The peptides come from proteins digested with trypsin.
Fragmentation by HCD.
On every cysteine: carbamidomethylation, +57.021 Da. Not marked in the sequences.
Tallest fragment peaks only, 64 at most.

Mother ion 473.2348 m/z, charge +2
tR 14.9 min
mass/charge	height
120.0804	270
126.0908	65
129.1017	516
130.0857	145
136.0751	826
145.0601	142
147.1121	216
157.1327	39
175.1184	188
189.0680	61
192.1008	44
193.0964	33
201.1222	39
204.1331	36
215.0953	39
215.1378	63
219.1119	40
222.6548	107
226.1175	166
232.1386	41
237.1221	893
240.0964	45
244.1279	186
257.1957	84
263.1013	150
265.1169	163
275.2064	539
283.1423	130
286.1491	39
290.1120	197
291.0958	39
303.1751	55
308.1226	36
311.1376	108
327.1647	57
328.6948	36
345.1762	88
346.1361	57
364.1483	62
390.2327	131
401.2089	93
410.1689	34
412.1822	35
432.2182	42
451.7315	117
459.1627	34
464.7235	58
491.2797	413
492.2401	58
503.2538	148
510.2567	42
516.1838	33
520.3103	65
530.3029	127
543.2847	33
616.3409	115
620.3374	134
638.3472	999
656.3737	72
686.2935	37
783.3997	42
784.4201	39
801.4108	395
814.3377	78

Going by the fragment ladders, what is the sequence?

In neutral form, the 2+ precursor at m/z 473.2348 has a mass of 944.455 Da.

Take water plus a proton (19.018) as the start and read the y series from the C-terminus:
y1 147.1121: +128.0943 = K
y2 275.2064: +128.0943 = K
y3 390.2327: +115.0263 = D
y4 491.2797: +101.0470 = T
y5 638.3472: +147.0675 = F
y6 801.4108: +163.0636 = Y
From the last y ion to the intact peptide (MH+): 144.05 = a gap that fits G + S (order open)

Take a proton (1.007) as the start and read the b series from the N-terminus:
b 145.0601: +144.0528 = a gap that fits G + S (order open)
b 308.1226: +163.0625 = Y

Partial sequence: [144.0528]YFTDKK.

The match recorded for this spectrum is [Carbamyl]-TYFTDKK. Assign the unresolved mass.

The gap of 144.0528 is [Carbamyl]-T, calculated 144.053.
Calculated mass 944.460 Da; observed 944.455 Da.

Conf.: 0.99
What each peak is: 147.1121 is y1 +K; 275.2064 is y2 +K; 390.2327 is y3 +D; 491.2797 is y4 +T; 638.3472 is y5 +F; 801.4108 is y6 +Y; 401.2089 is y6^2; 145.0601 is b1 +[Carbamyl]-T; 308.1226 is b2 +Y; 129.1017 is y1-18; 130.0857 is y1-17; 257.1957 is y2-18; 620.3374 is y5-18; 783.3997 is y6-18; 290.1120 is b2-18; 464.7235 is parent-17^2; 244.1279 is internal DK; 283.1423 is internal YF-28; 311.1376 is internal YF; 327.1647 is internal TDK-18; 345.1762 is internal TDK; 346.1361 is internal FTD-18; 364.1483 is internal FTD; 412.1822 is internal YFT; 492.2401 is internal FTDK; 120.0804 is F immonium; 136.0751 is Y immonium